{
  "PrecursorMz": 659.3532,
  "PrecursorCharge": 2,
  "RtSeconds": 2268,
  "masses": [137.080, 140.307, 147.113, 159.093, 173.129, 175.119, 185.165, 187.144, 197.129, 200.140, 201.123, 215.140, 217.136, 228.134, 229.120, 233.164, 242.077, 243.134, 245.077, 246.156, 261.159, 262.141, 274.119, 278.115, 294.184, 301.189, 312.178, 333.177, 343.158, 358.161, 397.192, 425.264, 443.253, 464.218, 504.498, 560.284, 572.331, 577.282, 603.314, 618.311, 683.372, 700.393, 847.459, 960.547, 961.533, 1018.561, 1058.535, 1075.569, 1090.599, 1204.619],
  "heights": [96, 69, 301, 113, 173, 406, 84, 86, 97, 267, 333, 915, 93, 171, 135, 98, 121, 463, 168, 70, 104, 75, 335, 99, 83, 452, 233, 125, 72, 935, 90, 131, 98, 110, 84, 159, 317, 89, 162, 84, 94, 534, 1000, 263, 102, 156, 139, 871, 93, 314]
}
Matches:
- IEDIFQFLHR	confident, 99%
Mods: none
Share of listed intensity explained: 64%
Fragment assignments: 847.459 y6, 358.161 b3, 215.140 a2, 1075.569 y8, 700.393 y5, 243.134 b2, 175.119 y1, 201.123 internal-DI-CO, 572.331 y4, 1204.619 y9, 960.547 y7, 312.178 y2, 245.077 internal-ED, 1058.535 y8-NH3, 229.120 internal-DI, 425.264 y3, 261.159 internal-IF, 233.164 internal-IF-CO, 618.311 b5

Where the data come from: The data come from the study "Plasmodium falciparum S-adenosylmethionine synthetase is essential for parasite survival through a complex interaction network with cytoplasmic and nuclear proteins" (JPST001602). Sample conditions: organism: Plasmodium falciparum; strain: NF54; extract: streptavidin pull-down of biotinylated proteins; method: nanoLC-MS/MS Orbitrap Exploris 480 DDA positive mode. enzyme=trypsin. The technique used to fragment the peptides was HCD.